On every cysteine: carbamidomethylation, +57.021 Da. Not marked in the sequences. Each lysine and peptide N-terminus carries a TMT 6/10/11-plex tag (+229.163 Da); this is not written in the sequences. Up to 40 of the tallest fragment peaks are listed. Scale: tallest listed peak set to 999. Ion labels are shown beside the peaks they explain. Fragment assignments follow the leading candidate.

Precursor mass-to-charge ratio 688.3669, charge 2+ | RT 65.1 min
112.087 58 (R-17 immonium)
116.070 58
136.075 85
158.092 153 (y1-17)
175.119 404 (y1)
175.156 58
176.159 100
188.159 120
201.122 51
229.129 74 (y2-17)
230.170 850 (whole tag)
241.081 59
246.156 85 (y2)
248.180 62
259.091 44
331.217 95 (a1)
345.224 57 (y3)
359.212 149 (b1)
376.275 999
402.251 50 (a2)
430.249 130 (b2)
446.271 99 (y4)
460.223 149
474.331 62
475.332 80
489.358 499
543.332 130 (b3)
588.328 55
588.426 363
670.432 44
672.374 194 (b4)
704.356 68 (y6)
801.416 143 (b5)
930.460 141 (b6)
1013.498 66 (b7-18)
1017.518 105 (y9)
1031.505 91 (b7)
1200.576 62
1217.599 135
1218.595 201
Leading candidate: EALEEETVAR, 0.99
Error: -0.1 ppm | Protein match: Rab GTPase-binding effector protein 2 (RABEP2, Q9H5N1) | Residues: 451-460 | Protein's organism: Homo sapiens | Neutral mass: 1374.719 Da

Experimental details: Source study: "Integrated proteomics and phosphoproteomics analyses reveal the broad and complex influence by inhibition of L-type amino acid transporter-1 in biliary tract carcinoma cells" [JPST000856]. The sample comes from Homo sapiens. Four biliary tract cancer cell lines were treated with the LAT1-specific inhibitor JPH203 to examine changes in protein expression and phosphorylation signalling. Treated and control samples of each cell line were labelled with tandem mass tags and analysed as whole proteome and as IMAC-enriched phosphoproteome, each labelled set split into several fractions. Sample conditions: strain: KKU-100; material: biliary tract cancer cells; extract: whole proteome. Protease used: trypsin. MS instrument: Q Exactive.